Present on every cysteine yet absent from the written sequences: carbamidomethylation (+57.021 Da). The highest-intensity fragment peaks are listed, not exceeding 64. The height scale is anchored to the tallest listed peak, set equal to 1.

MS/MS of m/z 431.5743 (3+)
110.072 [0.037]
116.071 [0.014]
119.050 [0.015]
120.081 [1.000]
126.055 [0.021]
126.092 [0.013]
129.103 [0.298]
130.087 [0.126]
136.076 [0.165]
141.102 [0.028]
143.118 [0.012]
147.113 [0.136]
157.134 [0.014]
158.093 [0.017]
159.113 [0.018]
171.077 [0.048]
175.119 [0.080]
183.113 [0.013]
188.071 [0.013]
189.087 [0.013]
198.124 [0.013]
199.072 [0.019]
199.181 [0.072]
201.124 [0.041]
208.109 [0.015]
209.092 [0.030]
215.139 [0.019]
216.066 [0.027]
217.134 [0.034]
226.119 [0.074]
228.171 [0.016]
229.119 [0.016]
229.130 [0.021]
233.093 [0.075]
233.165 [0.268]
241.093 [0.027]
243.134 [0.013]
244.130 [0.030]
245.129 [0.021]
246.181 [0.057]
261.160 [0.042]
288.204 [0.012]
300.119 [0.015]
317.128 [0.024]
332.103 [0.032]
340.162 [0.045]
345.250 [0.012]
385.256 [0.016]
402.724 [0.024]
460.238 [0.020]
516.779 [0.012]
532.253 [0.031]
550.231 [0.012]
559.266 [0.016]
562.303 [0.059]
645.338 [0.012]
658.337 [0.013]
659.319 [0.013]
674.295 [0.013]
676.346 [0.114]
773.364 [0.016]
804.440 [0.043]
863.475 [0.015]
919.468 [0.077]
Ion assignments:
- 120.08: F immonium
- 129.10: y1-H2O
- 130.09: y1-NH3
- 147.11: y1
- 201.12: internal ID-CO
- 228.17: y2-H2O
- 229.12: internal ID
- 233.17: a2
- 244.13: internal DK
- 246.18: y2
- 261.16: b2
- 317.13: internal GCV
- 332.10: internal NGC
- 345.25: y3
- 402.72: y7++
- 460.24: y8++
- 516.78: y9++
- 562.30: y5
- 659.32: y6-NH3
- 676.35: y6
- 804.44: y7
- 919.47: y8
Proposed peptide: FLIDKNGCVVK, probability 99%
Modified residues: only the fixed ones; Molecular formula: C58H97N15O16S; Monoisotopic mass: 1291.6958 Da; Explained intensity: 67%; Stretches of unproven order: F1-L2, G7-C8

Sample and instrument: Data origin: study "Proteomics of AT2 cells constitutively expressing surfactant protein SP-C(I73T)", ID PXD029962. The sample is from Mus musculus. The sample: strain: C57BL/6J; material: isolated lung alveolar type 2 cells; genotype: Sftpc I73T knock-in with Emc3 deletion in AT2 cells (I73T/CreERT;Emc3 flox/flox). Cleaved with trypsin. These are HCD spectra acquired on Q Exactive HF.